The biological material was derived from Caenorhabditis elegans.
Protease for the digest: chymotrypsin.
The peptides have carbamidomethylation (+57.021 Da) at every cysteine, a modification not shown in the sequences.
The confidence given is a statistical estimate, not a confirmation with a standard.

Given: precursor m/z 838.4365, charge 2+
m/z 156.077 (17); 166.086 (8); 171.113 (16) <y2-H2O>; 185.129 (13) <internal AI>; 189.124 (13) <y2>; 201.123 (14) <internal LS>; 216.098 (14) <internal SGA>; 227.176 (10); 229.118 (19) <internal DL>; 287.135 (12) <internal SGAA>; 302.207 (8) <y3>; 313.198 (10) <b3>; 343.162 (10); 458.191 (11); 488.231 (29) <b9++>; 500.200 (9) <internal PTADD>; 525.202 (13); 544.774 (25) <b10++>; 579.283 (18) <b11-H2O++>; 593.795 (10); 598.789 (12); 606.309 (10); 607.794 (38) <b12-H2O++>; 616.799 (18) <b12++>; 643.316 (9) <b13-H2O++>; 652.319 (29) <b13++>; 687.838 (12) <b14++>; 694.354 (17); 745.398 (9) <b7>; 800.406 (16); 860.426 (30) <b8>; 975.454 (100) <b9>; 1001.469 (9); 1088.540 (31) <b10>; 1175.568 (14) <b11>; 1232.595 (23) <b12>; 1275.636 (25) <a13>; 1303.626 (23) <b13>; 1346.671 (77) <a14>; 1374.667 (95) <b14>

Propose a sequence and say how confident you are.
GVRYPTADDLSGAAIGL, probability 0.99

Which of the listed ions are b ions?
b3, b7, b8, b9, b10, b11, b12, b13 and b14.